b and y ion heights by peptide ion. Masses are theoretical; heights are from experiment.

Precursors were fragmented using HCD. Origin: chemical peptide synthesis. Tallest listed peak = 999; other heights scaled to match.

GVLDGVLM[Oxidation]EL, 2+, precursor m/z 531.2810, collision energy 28
{132.1019, 999} <y1>
{157.0972, 577} <b2>
{270.1812, 266} <b3>
{385.2082, 309} <b4>
{408.1799, 862} <y3>
{521.2640, 697} <y4>
{541.2980, 302} <b6>
{905.4648, 181} <y8>

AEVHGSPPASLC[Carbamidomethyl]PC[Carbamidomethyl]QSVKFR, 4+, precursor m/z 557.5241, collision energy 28
{175.1190, 83} <y1>
{201.0870, 28} <b2>
{322.1874, 29} <y2>
{339.6639, 242} <b7(2+)>
{341.1798, 51} <y8(3+)>
{388.1903, 149} <b8(2+)>
{394.5233, 78} <y9(3+)>
{423.7089, 72} <b9(2+)>
{437.2143, 40} <b4>
{450.2823, 53} <y3>
{462.7396, 77} <y7(2+)>
{467.2249, 55} <b10(2+)>
{511.2660, 999} <y8(2+)>
{517.2587, 123} <y13(3+)>
{523.7669, 88} <b11(2+)>
{549.6096, 50} <y14(3+)>
{581.2678, 236} <b6>
{591.2814, 674} <y9(2+)>
{603.7822, 30} <b12(2+)>
{636.3828, 58} <y5>
{647.8234, 156} <y10(2+)>
{678.3206, 124} <b7>
{691.3394, 337} <y11(2+)>
{726.8580, 173} <y12(2+)>
{775.3734, 188} <b8>
{775.3843, 188} <y13(2+)>
{846.4105, 88} <b9>
{924.4720, 46} <y7>
{933.4424, 90} <b10>
{1021.5248, 142} <y8>
{1046.5265, 45} <b11>

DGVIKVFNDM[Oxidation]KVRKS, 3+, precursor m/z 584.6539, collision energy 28
{106.0499, 24} <y1>
{173.0557, 99} <b2>
{234.1448, 48} <y2>
{272.1241, 748} <b3>
{309.2083, 41} <y5(2+)>
{382.7260, 773} <y6(2+)>
{385.2082, 149} <b4>
{390.2459, 100} <y3>
{440.2395, 90} <y7(2+)>
{489.3144, 214} <y4>
{494.7585, 27} <b9(2+)>
{497.2609, 63} <y8(2+)>
{513.3031, 17} <b5>
{570.7952, 293} <y9(2+)>
{612.3715, 124} <b6>
{617.4093, 134} <y5>
{620.3293, 593} <y10(2+)>
{681.8579, 23} <b12(2+)>
{684.3768, 999} <y11(2+)>
{740.9189, 946} <y12(2+)>
{759.4399, 44} <b7>
{759.9085, 24} <b13(2+)>
{764.4447, 36} <y6>
{790.4531, 53} <y13(2+)>
{873.4828, 32} <b8>
{879.4717, 27} <y7>
{988.5098, 186} <b9>
{993.5146, 20} <y8>
{1239.6514, 13} <y10>

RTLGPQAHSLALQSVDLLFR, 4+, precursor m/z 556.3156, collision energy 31
{175.1190, 69} <y1>
{186.1237, 60} <b3(2+)>
{274.6814, 9} <y4(2+)>
{322.1874, 110} <y2>
{431.2381, 44} <b8(2+)>
{435.2714, 190} <y3>
{474.7541, 132} <b9(2+)>
{487.6038, 27} <b14(3+)>
{489.2744, 12} <y8(2+)>
{500.2841, 32} <y13(3+)>
{531.2961, 149} <b10(2+)>
{548.3555, 212} <y4>
{566.8147, 999} <b11(2+)>
{623.3568, 364} <b12(2+)>
{663.3824, 607} <y5>
{724.4100, 20} <b7>
{730.9020, 108} <b14(2+)>
{762.4509, 89} <y6>
{837.9497, 48} <b16(2+)>
{849.4703, 196} <y15(2+)>
{849.4828, 196} <y7>
{861.4689, 26} <b8>

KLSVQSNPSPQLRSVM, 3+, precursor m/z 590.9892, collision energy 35
{150.0583, 178} <y1>
{242.1863, 40} <b2>
{249.1267, 16} <y2>
{278.6763, 74} <b5(2+)>
{322.1923, 8} <b6(2+)>
{336.1588, 8} <y3>
{379.2138, 27} <b7(2+)>
{415.7313, 304} <y7(2+)>
{427.7402, 22} <b8(2+)>
{428.2867, 89} <b4>
{459.2473, 18} <y8(2+)>
{471.2562, 9} <b9(2+)>
{492.2599, 41} <y4>
{507.7737, 39} <y9(2+)>
{556.3453, 82} <b5>
{605.3439, 100} <y5>
{643.3774, 60} <b6>
{733.4025, 111} <y6>
{757.4203, 387} <b7>
{761.9205, 15} <b14(2+)>
{830.4553, 999} <y7>
{917.4873, 193} <y8>
{941.5051, 37} <b9>
{1014.5401, 67} <y9>

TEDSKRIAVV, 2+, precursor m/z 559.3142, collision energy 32
{118.0863, 180} <y1>
{231.0975, 511} <b2>
{444.2691, 221} <y8(2+)>
{451.2405, 381} <b8(2+)>
{500.7747, 363} <b9(2+)>
{508.7904, 178} <y9(2+)>
{772.5040, 308} <y7>
{887.5309, 999} <y8>
{901.4738, 246} <b8>

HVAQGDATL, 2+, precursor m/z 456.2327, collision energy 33
{132.1019, 942} <y1>
{218.6188, 67} <b4(2+)>
{233.1496, 662} <y2>
{237.1346, 992} <b2>
{247.1295, 51} <b5(2+)>
{304.6430, 112} <b6(2+)>
{308.1717, 288} <b3>
{390.6854, 118} <b8(2+)>
{436.2303, 277} <b4>
{476.2351, 113} <y5>
{493.2518, 164} <b5>
{608.2787, 999} <b6>
{679.3158, 848} <b7>
{780.3635, 167} <b8>

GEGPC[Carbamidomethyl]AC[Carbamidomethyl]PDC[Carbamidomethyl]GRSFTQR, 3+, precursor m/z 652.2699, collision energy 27
{175.1190, 61} <y1>
{187.0713, 189} <b2>
{244.0928, 79} <b3>
{341.1456, 14} <b4>
{426.2278, 12} <y7(2+)>
{501.1762, 16} <b5>
{506.2431, 337} <y8(2+)>
{563.7565, 47} <y9(2+)>
{572.2133, 33} <b6>
{612.2830, 880} <y10(2+)>
{638.3256, 24} <y5>
{692.2983, 984} <y11(2+)>
{727.8168, 999} <y12(2+)>
{732.2440, 24} <b7>
{807.8322, 607} <y13(2+)>
{856.3585, 314} <y14(2+)>
{884.8693, 499} <y15(2+)>
{944.3237, 13} <b9>
{1011.4789, 11} <y8>

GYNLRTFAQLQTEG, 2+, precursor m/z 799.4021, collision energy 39
{205.0819, 71} <y2>
{221.0921, 118} <b2>
{306.1296, 127} <y3>
{335.1350, 179} <b3>
{448.2191, 61} <b4>
{604.3202, 273} <b5>
{705.3679, 61} <b6>
{852.4363, 183} <b7>
{923.4734, 493} <b8>
{1051.5320, 999} <b9>
{1164.6160, 215} <b10>
{1292.6746, 123} <b11>

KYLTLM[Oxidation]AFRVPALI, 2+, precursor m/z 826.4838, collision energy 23
{245.1860, 52} <y2>
{292.1656, 70} <b2>
{405.2496, 61} <b3>
{413.2758, 414} <y4>
{512.3442, 100} <y5>
{619.3813, 77} <b5>
{620.3495, 87} <b10(2+)>
{668.4454, 103} <y6>
{704.3945, 260} <b12(2+)>
{760.9365, 999} <b13(2+)>
{762.4363, 84} <y13(2+)>
{815.5138, 68} <y7>
{886.5509, 101} <y8>
{1033.5863, 151} <y9>
{1140.6234, 84} <b9>
{1146.6704, 79} <y10>
{1239.6918, 298} <b10>
{1247.7180, 117} <y11>
{1360.8021, 103} <y12>